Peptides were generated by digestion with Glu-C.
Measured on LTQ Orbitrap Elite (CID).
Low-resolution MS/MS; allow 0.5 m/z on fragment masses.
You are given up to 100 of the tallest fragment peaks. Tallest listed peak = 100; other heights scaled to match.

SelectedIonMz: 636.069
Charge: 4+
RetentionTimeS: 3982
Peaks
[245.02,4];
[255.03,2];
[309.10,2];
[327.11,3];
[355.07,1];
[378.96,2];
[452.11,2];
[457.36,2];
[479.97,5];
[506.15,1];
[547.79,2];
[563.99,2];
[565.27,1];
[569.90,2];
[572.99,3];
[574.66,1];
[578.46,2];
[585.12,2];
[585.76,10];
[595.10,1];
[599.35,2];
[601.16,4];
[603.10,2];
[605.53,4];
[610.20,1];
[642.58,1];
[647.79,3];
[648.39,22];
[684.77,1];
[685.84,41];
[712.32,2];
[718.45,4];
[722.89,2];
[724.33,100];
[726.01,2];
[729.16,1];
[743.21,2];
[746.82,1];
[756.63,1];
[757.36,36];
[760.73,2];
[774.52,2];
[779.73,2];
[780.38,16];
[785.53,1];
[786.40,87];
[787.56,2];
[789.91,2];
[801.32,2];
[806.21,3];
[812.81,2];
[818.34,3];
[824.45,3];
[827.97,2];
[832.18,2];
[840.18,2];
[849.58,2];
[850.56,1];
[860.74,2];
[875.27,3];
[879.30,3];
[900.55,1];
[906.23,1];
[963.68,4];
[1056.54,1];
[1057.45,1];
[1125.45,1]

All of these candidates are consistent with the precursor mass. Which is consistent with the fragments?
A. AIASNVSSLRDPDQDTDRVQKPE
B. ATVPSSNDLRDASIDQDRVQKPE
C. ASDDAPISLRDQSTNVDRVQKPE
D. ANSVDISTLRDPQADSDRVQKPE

ANSVDISTLRDPQADSDRVQKPE, candidate D.

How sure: 0.95
Interpreted peaks: y8++ = 479.97, y10++ = 572.99, y15+++ = 585.76, y19+++ = 724.33, y20+++ = 757.36, y21+++ = 786.40, y21-H2O+++ = 780.38, y17+++ or b18+++ = 648.39, y12++ or y18+++ = 685.84